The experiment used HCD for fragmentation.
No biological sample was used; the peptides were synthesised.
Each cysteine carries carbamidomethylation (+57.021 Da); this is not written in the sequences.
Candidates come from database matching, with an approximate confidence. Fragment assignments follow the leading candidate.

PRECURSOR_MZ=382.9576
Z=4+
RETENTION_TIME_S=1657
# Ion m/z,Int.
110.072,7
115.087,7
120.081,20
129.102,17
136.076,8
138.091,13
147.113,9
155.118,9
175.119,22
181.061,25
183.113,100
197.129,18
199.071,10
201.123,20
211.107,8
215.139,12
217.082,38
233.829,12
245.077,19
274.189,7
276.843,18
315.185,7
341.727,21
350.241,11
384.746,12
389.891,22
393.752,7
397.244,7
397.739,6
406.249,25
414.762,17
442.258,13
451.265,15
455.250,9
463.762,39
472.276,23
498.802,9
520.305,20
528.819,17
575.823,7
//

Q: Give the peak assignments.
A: 175.119 is y1 +R; 274.189 is y2 +V; 350.241 is y5 2+ +IRR; 233.829 is y5 3+; 414.762 is y6 2+ +E; 276.843 is y6 3+; 472.276 is y7 2+ +D; 315.185 is y7 3+; 528.819 is y8 2+ +I; 341.727 is y5-NH3 2+; 406.249 is y6-NH3 2+; 463.762 is y7-NH3 2+; 520.305 is y8-NH3 2+; 211.107 is b2-H2O; 201.123 is a2

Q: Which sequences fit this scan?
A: EVDEIDEIRRVR [99%]